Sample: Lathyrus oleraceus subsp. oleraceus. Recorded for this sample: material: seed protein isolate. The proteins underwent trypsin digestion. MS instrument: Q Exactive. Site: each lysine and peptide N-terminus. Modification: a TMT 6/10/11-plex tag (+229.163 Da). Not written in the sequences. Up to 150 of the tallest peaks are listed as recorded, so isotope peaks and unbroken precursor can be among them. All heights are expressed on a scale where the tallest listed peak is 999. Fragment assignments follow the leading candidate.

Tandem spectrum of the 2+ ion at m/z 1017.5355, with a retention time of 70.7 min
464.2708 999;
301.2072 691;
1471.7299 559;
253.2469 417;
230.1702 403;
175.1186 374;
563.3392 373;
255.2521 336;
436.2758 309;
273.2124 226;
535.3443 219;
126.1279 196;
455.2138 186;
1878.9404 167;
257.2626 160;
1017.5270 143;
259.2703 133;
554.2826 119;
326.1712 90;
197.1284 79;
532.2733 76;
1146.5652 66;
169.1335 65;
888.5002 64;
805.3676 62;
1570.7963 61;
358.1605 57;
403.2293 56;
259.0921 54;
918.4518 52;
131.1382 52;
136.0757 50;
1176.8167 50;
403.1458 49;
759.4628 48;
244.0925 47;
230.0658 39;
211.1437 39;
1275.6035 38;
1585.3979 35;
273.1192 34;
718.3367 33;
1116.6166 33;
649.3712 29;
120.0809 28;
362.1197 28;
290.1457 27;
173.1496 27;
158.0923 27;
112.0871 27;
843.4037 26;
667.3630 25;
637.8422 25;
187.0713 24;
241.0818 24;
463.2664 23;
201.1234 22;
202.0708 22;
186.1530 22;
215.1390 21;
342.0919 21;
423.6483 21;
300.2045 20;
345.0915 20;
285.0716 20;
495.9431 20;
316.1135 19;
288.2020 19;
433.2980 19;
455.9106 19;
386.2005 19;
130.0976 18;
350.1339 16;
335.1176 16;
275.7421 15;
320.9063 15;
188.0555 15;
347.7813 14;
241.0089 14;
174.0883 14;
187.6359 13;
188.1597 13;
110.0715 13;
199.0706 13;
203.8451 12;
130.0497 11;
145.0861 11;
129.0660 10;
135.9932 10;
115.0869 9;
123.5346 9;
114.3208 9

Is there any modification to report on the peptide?
No modifications to list.

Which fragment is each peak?
175.1186 -> y(1)+; 290.1457 -> y(2)+; 403.2293 -> y(3)+; 532.2733 -> y(4)+; 718.3367 -> y(6)+; 805.3676 -> y(7)+; 918.4518 -> y(8)+; 1146.5652 -> y(10)+; 1275.6035 -> y(11)+; 1471.7299 -> y(13)+; 1570.7963 -> y(14)+; 301.2072 -> b(1)+; 464.2708 -> b(2)+; 563.3392 -> b(3)+; 759.4628 -> b(5)+; 888.5002 -> b(6)+; 1116.6166 -> b(8)+; 158.0923 -> y(1)-NH3+; 273.1192 -> y(2)-NH3+; 386.2005 -> y(3)-NH3+; 273.2124 -> a(1)+; 436.2758 -> a(2)+; 535.3443 -> a(3)+; 1017.5270 -> precursor++; 169.1335 -> VP-CO internal; 187.0713 -> GE internal; 197.1284 -> VP internal; 201.1234 -> LS internal; 241.0818 -> EE-H2O internal; 259.0921 -> EE internal; 316.1135 -> GEE internal; 326.1712 -> PVE internal; 358.1605 -> VEE internal; 403.1458 -> SGEE internal; 455.2138 -> PVEE internal; 554.2826 -> PVEEV internal; 667.3630 -> PVEEVL internal; 112.0871 -> imm R-NH3; 136.0757 -> imm Y; 230.1702 -> whole tag; 126.1279 -> reporter; 131.1382 -> reporter

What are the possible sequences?
AYVPVEEVLSGEEIDR (prob. 0.99)

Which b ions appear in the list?
b1, b2, b3, b5, b6 and b8.

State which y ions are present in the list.
y1, y2, y3, y4, y6, y7, y8, y10, y11, y13 and y14.